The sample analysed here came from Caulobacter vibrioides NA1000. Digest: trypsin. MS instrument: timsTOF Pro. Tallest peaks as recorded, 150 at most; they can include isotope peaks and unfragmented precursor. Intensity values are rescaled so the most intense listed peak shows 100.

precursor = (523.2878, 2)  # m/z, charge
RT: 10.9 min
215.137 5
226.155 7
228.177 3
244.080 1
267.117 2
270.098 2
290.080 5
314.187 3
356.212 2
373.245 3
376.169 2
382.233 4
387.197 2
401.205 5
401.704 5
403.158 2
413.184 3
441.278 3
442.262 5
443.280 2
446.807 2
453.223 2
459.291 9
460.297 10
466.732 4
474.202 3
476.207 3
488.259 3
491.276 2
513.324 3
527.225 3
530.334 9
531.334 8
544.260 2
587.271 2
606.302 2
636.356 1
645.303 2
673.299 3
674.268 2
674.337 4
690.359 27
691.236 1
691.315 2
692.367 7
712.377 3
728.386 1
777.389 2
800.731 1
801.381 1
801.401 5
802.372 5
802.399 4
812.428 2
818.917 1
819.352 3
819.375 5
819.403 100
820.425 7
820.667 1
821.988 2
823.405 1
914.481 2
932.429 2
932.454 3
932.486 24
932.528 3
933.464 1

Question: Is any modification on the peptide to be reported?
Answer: Yes, this peptide has carbamidomethylation on C4.

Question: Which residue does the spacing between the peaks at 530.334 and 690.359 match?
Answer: Peak-to-peak difference 160.025; matches cysteine (C) with carbamidomethylation, residue mass 160.031.

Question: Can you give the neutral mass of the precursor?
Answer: 1044.561 Da, found by subtracting 1.00728 from the m/z and multiplying the difference by 2.

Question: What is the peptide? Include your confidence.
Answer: {"IIEC[Carbamidomethyl]APKSK": 0.99}

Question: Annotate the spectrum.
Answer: [(819.403, "y7"), (690.359, "y6"), (932.486, "y8"), (459.291, "y4"), (530.334, "y5"), (226.155, "int(PK)"), (802.372, "y7-NH3"), (442.262, "y4-NH3"), (801.401, "y7-H2O"), (290.080, "int(EC[Carbamidomethyl])"), (802.399, "y7-H2O 13C"), (441.278, "y4-H2O"), (474.202, "int(IEC[Carbamidomethyl]A)"), (914.481, "y8-H2O"), (812.428, "b7")]

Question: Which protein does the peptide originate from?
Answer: Small ribosomal subunit protein uS17 (rpsQ, B8H4E3), residues 59 to 67.

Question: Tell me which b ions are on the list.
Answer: b7.